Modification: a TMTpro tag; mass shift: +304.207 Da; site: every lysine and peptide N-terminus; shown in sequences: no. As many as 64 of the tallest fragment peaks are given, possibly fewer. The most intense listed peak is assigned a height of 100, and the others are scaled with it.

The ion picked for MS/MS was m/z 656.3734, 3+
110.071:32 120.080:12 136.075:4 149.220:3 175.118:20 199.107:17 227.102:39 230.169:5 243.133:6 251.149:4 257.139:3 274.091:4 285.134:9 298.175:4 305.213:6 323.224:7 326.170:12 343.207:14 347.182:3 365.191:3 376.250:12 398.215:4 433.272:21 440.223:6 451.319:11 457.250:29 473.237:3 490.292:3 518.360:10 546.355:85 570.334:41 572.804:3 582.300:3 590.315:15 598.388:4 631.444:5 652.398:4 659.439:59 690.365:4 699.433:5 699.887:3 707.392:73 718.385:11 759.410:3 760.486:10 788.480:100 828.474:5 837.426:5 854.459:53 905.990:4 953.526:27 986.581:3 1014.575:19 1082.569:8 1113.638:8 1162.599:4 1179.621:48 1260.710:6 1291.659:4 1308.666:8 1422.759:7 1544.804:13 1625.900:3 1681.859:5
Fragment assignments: 175.118 y1 +R | 343.207 y3 +PA | 457.250 y4 +N | 570.334 y5 +L | 707.392 y6 +H | 854.459 y7 +F | 953.526 y8 +V | 1082.569 y9 +E | 1179.621 y10 +P | 590.315 y10(2+) | 1308.666 y11 +E | 376.250 b1 +A | 433.272 b2 +G | 546.355 b3 +L | 659.439 b4 +L | 788.480 b5 +E | 1014.575 b7 +PE | 1113.638 b8 +V | 1260.710 b9 +F | 440.223 y4-17 | 690.365 y6-17 | 837.426 y7-17 | 1162.599 y10-17 | 759.410 y13-17(2+) | 518.360 a3 | 631.444 a4 | 760.486 a5 | 986.581 a7 | 199.107 internal EP-28 | 227.102 internal EP | 243.133 internal LE | 251.149 internal HL | 257.139 internal FH-28 | 285.134 internal FH | 326.170 internal PEV | 365.191 internal HLN | 398.215 internal FHL | 473.237 internal PEVF | 110.071 immonium H | 120.080 immonium F | 305.213 whole tag
Best hit: AGLLEPEVFHLNPAR, 99%
Modifications: only the fixed ones; Elemental formula: C84[13C]7H144N22[15N]2O24; Backbone bonds with an ion: 13 of 14; Protein match: Carnitine O-palmitoyltransferase 2, mitochondrial (Cpt2, P52825); Protein positions: 168-182

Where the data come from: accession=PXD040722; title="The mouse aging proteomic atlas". The origin of the sample is Mus musculus. Recorded for this sample: strain: C57BL/6J; genotype: wild type; mixed in run: ages 6, 15, 24 and 30 months. The digesting enzyme was trypsin. Instrument: Orbitrap Fusion Lumos.